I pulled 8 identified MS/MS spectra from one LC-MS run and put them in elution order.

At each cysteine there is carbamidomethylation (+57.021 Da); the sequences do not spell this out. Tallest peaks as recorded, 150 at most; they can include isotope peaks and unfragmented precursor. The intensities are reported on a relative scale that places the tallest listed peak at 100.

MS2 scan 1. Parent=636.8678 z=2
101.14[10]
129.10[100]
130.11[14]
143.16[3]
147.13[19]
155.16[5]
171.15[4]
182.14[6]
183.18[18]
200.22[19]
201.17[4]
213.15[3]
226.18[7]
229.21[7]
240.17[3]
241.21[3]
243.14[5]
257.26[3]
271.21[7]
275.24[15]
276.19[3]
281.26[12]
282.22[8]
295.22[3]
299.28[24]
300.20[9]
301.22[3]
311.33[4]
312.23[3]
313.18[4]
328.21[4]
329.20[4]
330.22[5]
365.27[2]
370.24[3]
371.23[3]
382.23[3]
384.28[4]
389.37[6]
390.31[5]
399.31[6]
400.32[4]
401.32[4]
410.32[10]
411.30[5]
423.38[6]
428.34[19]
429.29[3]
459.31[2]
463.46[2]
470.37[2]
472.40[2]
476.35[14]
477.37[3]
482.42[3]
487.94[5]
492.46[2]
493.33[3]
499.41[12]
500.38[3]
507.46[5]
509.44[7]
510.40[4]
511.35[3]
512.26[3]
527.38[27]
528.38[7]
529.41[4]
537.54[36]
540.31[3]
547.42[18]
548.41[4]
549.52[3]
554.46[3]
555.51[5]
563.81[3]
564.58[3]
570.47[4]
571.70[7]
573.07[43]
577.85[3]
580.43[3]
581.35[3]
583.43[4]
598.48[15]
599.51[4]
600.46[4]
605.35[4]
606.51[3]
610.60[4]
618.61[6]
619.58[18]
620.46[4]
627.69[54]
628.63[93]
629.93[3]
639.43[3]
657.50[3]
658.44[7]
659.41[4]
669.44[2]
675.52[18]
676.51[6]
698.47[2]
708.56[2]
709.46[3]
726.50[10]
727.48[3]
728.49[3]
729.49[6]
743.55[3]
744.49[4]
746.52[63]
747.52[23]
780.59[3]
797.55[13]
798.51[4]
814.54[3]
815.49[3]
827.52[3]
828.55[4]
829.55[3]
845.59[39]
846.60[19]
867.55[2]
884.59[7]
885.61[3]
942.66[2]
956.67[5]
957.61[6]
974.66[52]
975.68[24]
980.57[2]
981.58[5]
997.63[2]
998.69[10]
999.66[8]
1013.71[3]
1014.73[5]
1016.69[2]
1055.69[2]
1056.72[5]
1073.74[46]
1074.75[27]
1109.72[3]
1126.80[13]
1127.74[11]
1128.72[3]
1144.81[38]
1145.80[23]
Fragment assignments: 147.13 (y1), 275.24 (y2), 389.37 (y3), 476.35 (y4), 547.42 (y5), 675.52 (y6), 746.52 (y7), 845.59 (y8), 974.66 (y9), 1073.74 (y10), 537.54 (y10^2+), 1144.81 (y11), 573.07 (y11^2+), 200.22 (b2), 299.28 (b3), 428.34 (b4), 527.38 (b5), 598.48 (b6), 726.50 (b7), 797.55 (b8), 884.59 (b9), 998.69 (b10), 1126.80 (b11), 129.10 (y1-H2O), 257.26 (y2-H2O), 459.31 (y4-NH3), 657.50 (y6-H2O), 658.44 (y6-NH3), 729.49 (y7-NH3), 827.52 (y8-H2O), 828.55 (y8-NH3), 957.61 (y9-NH3), 1055.69 (y10-H2O), 1056.72 (y10-NH3), 183.18 (b2-NH3), 281.26 (b3-H2O), 410.32 (b4-H2O), 509.44 (b5-H2O), 580.43 (b6-H2O), 708.56 (b7-H2O), 709.46 (b7-NH3), 867.55 (b9-NH3), 980.57 (b10-H2O), 981.58 (b10-NH3), 1109.72 (b11-NH3), 101.14 (a1), 499.41 (a5), 627.69 (p-H2O^2+), 429.29 (b4 isotope), 477.37 (y4 isotope), 528.38 (b5 isotope), 548.41 (y5 isotope), 599.51 (b6 isotope), 659.41 (y6-NH3 isotope), 676.51 (y6 isotope), 727.48 (b7 isotope), 747.52 (y7 isotope), 798.51 (b8 isotope), 829.55 (y8-NH3 isotope), 846.60 (y8 isotope), 885.61 (b9 isotope), 975.68 (y9 isotope), 999.66 (b10 isotope), 1074.75 (y10 isotope), 1145.80 (y11 isotope)
Best hit: KAVEVAQASNKK
Confidence: 99%
Bond coverage: 11 of 11
Protein's organism: Toxoplasma gondii
Measured neutral mass: 1271.721 Da
Order not shown by the fragments: none

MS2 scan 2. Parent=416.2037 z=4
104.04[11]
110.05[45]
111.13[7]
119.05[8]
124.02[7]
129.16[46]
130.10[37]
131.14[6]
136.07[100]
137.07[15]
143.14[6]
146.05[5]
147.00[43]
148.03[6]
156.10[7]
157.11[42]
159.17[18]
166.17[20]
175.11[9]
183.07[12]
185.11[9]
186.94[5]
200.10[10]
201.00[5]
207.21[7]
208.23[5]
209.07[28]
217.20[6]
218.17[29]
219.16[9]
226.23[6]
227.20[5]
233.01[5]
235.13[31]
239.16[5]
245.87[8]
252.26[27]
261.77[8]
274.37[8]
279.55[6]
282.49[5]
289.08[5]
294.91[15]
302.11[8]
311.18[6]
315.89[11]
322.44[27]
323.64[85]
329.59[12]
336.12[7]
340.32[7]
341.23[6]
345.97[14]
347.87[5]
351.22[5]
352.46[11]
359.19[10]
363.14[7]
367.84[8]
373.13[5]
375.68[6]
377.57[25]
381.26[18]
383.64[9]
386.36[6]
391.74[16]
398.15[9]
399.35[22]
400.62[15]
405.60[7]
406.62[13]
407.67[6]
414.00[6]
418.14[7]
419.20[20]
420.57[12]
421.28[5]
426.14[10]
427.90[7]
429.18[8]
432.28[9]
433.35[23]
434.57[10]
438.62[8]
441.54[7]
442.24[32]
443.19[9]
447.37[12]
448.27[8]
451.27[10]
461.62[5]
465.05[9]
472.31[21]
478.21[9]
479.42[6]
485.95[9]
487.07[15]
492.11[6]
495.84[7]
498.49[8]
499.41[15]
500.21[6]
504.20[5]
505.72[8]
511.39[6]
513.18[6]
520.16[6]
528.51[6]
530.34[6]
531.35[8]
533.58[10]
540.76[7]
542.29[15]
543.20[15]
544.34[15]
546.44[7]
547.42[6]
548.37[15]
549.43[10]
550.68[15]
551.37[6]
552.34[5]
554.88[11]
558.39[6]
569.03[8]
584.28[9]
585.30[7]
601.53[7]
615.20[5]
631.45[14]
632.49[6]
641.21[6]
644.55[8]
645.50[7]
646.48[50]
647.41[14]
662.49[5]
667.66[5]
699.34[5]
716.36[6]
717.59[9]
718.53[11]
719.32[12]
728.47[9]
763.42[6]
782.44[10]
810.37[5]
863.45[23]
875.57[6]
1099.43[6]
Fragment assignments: 147.00 (y1), 218.17 (y2), 381.26 (y3), 544.34 (y4), 631.45 (y5), 863.45 (y7), 432.28 (y7^2+), 226.23 (b2), 662.49 (b6), 129.16 (y1-H2O), 104.04 (M immonium), 110.05 (H immonium), 136.07 (Y immonium), 632.49 (y5 isotope)
Best hit: KPHAMPHTMSYYAK
Confidence: 99%
Bond coverage: 8 of 13
Protein's organism: Toxoplasma gondii
Measured neutral mass: 1660.786 Da
Order not shown by the fragments: K1-P2, H3-P6, T8-M9

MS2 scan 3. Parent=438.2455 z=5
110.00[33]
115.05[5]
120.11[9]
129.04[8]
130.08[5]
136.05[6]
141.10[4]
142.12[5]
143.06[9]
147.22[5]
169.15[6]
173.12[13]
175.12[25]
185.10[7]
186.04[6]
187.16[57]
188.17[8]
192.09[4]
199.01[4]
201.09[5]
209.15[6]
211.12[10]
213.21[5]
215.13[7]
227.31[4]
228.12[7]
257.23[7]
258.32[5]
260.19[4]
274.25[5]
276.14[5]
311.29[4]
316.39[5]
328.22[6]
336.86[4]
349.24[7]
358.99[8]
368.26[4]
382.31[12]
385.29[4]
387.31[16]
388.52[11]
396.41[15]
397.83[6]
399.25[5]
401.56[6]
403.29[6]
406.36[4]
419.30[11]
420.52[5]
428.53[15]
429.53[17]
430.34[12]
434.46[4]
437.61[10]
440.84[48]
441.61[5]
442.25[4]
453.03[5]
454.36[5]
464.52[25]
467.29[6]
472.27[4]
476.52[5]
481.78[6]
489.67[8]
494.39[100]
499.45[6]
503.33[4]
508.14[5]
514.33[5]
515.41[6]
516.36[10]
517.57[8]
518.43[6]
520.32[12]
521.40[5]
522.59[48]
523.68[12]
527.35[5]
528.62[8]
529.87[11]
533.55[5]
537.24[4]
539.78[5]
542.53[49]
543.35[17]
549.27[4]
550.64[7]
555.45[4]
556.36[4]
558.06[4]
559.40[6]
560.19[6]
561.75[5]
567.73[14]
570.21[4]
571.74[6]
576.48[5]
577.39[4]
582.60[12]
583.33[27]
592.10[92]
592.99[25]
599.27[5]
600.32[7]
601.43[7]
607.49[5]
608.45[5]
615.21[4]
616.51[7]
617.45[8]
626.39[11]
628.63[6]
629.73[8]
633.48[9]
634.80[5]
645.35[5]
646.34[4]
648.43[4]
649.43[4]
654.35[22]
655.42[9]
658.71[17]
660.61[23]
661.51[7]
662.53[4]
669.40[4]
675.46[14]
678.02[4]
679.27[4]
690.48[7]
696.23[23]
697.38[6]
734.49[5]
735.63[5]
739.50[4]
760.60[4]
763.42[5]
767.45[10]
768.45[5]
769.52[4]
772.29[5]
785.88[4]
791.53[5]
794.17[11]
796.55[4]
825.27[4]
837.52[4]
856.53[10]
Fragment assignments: 175.12 (y1), 274.25 (y2), 387.31 (y3), 516.36 (y4), 617.45 (y5), 856.53 (y8), 542.53 (y10^2+), 592.10 (y11^2+), 660.61 (y12^2+), 440.84 (y12^3+), 464.52 (y13^3+), 215.13 (b2), 442.25 (b4), 187.16 (a2), 696.23 (y13^2+ or y19^3+), 110.00 (H immonium)
Best hit: TLARPEEAHVARPAATELVR
Confidence: 99%
Bond coverage: 12 of 19
Protein's organism: Toxoplasma gondii
Measured neutral mass: 2186.191 Da
Order not shown by the fragments: T1-L2, A3-R4, P5-E7, A11-R12, P13-A15

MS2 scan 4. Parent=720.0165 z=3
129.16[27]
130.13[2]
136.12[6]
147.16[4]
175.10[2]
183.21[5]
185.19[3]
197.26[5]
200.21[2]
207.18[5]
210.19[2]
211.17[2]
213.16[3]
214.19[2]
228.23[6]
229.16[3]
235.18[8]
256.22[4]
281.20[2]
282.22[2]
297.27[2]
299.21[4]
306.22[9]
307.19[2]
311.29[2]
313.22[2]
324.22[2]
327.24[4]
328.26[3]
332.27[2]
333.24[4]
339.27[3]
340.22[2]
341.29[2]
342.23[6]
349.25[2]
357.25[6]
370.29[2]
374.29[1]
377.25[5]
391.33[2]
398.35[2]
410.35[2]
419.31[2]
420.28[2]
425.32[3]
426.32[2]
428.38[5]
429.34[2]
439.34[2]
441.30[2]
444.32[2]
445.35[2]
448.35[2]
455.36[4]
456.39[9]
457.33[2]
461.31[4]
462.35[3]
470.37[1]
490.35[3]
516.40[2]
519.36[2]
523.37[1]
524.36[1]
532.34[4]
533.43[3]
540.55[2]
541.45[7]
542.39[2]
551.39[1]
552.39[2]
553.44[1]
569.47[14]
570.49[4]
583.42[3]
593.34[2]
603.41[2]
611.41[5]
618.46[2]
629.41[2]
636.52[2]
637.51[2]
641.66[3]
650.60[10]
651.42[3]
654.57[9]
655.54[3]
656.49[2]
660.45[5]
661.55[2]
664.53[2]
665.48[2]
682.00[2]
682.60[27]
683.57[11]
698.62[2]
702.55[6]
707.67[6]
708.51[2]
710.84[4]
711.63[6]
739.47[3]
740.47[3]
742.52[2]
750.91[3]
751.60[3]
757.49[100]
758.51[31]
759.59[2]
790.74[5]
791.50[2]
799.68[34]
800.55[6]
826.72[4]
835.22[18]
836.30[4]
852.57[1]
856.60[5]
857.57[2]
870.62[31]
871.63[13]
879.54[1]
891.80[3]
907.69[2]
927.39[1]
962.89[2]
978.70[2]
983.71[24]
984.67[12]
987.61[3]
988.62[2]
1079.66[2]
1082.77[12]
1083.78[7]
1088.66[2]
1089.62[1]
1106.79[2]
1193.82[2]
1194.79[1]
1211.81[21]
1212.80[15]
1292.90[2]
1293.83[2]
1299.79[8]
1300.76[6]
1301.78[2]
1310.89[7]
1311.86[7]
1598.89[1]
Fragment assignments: 519.36 (y4), 856.60 (y7), 987.61 (y8), 1088.66 (y9), 1299.79 (y11), 650.60 (y11^2+), 750.91 (y13^2+), 799.68 (y14^2+), 835.22 (y15^2+), 235.18 (b2), 306.22 (b3), 377.25 (b4), 490.35 (b5), 983.71 (b19-H2O^2+), 207.18 (a2), 857.57 (y7 isotope), 988.62 (y8 isotope), 1089.62 (y9 isotope), 1300.76 (y11 isotope)
Best hit: YAAALAPSNPNTMHTVQSER
Confidence: 99%
Bond coverage: 11 of 19
Protein's organism: Toxoplasma gondii
Measured neutral mass: 2157.028 Da
Order not shown by the fragments: Y1-A2, S8-N9, P10-N11, H14-V16, Q17-R20

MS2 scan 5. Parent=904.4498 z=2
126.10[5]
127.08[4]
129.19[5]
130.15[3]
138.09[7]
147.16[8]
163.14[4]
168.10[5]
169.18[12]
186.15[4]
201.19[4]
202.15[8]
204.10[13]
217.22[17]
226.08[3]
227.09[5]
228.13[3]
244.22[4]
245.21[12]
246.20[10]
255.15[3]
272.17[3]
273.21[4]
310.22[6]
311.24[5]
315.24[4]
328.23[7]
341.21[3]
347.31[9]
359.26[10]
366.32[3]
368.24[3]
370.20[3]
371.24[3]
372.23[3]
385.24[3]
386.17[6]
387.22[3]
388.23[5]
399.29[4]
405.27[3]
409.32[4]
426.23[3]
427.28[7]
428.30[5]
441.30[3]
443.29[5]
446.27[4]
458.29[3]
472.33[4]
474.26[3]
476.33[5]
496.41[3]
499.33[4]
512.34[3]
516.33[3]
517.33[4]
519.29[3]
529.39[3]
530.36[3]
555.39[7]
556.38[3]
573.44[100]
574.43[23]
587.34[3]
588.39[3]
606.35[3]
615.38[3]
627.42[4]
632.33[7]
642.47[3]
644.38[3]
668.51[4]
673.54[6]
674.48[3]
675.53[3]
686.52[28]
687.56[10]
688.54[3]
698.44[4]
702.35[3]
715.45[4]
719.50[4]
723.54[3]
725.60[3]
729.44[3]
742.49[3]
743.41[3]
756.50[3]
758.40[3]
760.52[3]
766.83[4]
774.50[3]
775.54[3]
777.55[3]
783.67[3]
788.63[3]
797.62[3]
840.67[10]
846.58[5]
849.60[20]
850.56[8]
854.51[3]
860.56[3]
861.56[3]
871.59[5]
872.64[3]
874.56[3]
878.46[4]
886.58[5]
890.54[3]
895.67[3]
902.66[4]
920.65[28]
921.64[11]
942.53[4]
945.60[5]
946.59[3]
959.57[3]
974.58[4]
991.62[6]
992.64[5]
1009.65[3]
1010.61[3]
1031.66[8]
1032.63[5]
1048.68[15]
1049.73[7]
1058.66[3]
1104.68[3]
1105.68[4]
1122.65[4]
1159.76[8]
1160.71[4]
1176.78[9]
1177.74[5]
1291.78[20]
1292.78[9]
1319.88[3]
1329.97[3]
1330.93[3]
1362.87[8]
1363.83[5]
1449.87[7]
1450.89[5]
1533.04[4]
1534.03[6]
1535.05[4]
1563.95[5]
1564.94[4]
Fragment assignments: 147.16 (y1), 347.31 (y3), 476.33 (y4), 573.44 (y5), 686.52 (y6), 849.60 (y7), 920.65 (y8), 1048.68 (y9), 1176.78 (y10), 1291.78 (y11), 1362.87 (y12), 1449.87 (y13), 1563.95 (y14), 245.21 (b2), 359.26 (b3), 446.27 (b4), 517.33 (b5), 632.33 (b6), 760.52 (b7), 959.57 (b9), 1122.65 (b10), 129.19 (y1-H2O), 555.39 (y5-H2O), 668.51 (y6-H2O), 1031.66 (y9-NH3), 341.21 (b3-H2O), 499.33 (b5-H2O), 615.38 (b6-NH3), 742.49 (b7-H2O), 743.41 (b7-NH3), 942.53 (b9-NH3), 1104.68 (b10-H2O), 217.22 (a2), 574.43 (y5 isotope), 687.56 (y6 isotope), 850.56 (y7 isotope), 921.64 (y8 isotope), 1032.63 (y9-NH3 isotope), 1049.73 (y9 isotope), 1177.74 (y10 isotope), 1292.78 (y11 isotope), 1363.83 (y12 isotope), 1450.89 (y13 isotope), 1564.94 (y14 isotope)
Best hit: LMNSADQQAYLPETVK
Confidence: 99%
Bond coverage: 13 of 15
Protein's organism: Toxoplasma gondii
Measured neutral mass: 1806.885 Da
Order not shown by the fragments: L1-M2, T14-V15

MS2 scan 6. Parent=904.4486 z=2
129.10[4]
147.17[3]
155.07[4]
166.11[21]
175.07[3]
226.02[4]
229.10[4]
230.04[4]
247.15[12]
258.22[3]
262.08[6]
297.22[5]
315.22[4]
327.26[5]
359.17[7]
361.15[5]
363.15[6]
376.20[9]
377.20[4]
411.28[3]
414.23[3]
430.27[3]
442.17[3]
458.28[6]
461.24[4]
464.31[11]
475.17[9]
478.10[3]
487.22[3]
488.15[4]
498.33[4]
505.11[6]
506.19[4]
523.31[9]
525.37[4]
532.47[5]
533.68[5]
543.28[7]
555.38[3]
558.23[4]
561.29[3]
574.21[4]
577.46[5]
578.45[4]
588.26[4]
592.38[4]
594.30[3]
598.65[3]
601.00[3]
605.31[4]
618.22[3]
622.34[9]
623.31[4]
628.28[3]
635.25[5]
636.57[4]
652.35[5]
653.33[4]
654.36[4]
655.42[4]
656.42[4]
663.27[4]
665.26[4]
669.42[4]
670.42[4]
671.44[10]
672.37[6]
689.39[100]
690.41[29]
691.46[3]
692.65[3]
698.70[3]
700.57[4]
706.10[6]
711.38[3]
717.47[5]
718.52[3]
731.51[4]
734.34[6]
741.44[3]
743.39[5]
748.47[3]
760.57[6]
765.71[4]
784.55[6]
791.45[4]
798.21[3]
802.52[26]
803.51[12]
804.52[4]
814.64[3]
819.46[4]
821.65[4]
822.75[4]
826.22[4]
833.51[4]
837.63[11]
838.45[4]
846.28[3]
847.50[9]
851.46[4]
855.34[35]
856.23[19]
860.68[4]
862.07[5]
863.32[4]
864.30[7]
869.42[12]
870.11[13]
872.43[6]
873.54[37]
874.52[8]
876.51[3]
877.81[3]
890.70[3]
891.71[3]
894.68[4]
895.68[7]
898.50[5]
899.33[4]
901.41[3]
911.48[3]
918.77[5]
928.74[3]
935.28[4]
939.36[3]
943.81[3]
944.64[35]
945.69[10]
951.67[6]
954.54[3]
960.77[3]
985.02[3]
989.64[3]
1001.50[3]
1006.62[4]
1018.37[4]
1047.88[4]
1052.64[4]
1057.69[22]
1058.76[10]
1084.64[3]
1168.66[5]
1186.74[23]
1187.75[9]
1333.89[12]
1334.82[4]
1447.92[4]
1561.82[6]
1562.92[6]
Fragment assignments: 147.17 (y1), 464.31 (y4), 592.38 (y5), 689.39 (y6), 802.52 (y7), 873.54 (y8), 944.64 (y9), 1057.69 (y10), 1186.74 (y11), 1333.89 (y12), 1561.82 (y14), 855.34 (y15^2+), 247.15 (b2), 361.15 (b3), 475.17 (b4), 622.34 (b5), 1006.62 (b9), 258.22 (y2-H2O), 671.44 (y6-H2O), 1168.66 (y11-H2O), 229.10 (b2-H2O), 458.28 (b4-NH3), 605.31 (b5-NH3), 734.34 (b6-NH3), 847.50 (b7-NH3), 594.30 (a5), 623.31 (b5 isotope), 690.41 (y6 isotope), 803.51 (y7 isotope), 874.52 (y8 isotope), 945.69 (y9 isotope), 1058.76 (y10 isotope), 1187.75 (y11 isotope), 1334.82 (y12 isotope), 1562.92 (y14 isotope)
Best hit: VM[Oxidation]NNFELAALPQTSEK
Confidence: 99%
Bond coverage: 13 of 15
Protein's organism: Toxoplasma gondii
Measured neutral mass: 1806.883 Da
Order not shown by the fragments: T13-E15

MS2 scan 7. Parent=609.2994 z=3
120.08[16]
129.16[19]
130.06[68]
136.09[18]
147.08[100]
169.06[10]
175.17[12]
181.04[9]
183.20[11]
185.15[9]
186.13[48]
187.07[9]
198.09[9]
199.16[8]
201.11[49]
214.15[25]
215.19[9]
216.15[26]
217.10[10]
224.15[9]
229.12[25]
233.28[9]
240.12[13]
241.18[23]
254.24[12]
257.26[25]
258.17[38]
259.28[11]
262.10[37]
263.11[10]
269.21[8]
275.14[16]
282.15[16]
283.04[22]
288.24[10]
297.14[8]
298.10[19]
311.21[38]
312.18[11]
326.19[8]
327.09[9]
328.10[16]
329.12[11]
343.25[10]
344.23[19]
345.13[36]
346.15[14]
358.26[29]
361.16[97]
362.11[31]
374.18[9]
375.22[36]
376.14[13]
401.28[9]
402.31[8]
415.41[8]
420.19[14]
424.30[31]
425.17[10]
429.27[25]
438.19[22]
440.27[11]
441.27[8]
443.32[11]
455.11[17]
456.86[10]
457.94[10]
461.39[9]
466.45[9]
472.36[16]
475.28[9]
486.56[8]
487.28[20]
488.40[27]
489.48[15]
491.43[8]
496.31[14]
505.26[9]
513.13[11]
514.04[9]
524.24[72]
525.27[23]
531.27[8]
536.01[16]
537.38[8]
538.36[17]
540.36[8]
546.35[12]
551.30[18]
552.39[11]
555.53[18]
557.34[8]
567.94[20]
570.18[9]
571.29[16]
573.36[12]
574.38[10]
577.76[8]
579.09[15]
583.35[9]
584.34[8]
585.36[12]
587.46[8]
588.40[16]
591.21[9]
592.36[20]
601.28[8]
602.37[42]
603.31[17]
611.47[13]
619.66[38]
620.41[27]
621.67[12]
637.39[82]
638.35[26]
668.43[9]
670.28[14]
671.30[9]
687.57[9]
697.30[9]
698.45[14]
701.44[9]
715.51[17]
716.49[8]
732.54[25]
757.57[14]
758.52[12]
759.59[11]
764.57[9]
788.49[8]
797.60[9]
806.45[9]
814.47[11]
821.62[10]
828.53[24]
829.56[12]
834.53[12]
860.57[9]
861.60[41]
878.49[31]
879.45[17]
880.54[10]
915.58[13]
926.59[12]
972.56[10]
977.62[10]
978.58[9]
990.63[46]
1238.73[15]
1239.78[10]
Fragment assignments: 147.08 (y1), 275.14 (y2), 475.28 (y4), 588.40 (y5), 214.15 (b2), 361.16 (b3), 524.24 (b4), 637.39 (b5), 878.49 (b8), 546.35 (b10^2+), 619.66 (b11^2+), 258.17 (y2-NH3), 345.13 (y3-NH3), 571.29 (y5-NH3), 537.38 (b10-H2O^2+), 186.13 (a2), 136.09 (Y immonium), 525.27 (b4 isotope), 638.35 (b5 isotope), 879.45 (b8 isotope)
Best hit: NVM[Oxidation]YLPSGVNM[Oxidation]LLSQQ
Confidence: 99%
Bond coverage: 10 of 15
Protein's organism: Toxoplasma gondii
Measured neutral mass: 1824.876 Da
Order not shown by the fragments: N1-V2, P6-G8, V9-N10, L13-S14

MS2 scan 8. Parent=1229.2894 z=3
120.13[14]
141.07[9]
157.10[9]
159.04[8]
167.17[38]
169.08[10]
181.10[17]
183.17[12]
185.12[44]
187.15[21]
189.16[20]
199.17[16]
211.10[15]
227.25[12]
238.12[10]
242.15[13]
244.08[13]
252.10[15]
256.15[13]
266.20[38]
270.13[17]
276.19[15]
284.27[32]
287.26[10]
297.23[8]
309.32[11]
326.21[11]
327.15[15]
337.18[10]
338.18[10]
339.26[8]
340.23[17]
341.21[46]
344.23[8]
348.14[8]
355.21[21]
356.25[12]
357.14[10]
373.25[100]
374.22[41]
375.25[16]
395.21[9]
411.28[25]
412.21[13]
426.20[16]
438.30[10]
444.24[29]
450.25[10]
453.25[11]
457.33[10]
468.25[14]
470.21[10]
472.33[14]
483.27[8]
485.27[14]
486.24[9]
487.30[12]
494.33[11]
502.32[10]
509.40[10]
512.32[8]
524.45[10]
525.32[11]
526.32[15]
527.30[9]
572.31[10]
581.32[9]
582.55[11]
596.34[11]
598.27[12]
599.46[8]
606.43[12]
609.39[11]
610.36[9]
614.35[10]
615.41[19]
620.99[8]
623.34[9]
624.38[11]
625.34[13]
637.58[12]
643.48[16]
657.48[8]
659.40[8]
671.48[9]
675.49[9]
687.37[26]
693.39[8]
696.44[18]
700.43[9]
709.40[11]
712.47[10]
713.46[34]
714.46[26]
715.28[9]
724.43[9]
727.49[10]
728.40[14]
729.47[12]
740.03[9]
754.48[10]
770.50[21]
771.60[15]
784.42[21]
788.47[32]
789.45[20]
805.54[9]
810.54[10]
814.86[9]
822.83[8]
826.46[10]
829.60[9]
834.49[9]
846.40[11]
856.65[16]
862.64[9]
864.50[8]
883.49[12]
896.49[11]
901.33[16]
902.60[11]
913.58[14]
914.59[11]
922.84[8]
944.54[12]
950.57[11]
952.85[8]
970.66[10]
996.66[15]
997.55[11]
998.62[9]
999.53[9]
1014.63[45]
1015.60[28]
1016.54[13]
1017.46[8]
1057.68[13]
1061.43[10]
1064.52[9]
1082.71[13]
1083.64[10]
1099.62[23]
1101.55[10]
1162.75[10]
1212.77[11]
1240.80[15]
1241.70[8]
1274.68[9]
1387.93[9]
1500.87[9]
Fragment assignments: 189.16 (y2), 276.19 (y3), 373.25 (y4), 444.24 (y5), 713.46 (y8), 999.53 (y11), 227.25 (b2), 784.42 (b7), 913.58 (b8), 1014.63 (b9), 620.99 (b11^2+), 1500.87 (b13), 355.21 (y4-H2O), 348.14 (y8-H2O^2+), 199.17 (a2), 120.13 (F immonium), 1015.60 (b9 isotope)
Best hit: LLPLEAM[Oxidation]ETPEFLQLQNEISSSLSTGQPTAAPSVA
Confidence: 90%
Bond coverage: 12 of 34
Protein's organism: Toxoplasma gondii
Measured neutral mass: 3684.846 Da
Order not shown by the fragments: P3-M7, P10-E11, F12-L13, Q14-S24, T25-Q27, P28-A30, V34-A35

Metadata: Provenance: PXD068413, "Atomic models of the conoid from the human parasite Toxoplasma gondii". Organism(s): Toxoplasma gondii. The peptides result from digestion with trypsin. The spectra were recorded on Orbitrap Eclipse. Expect fragment mass errors of up to 0.5 m/z.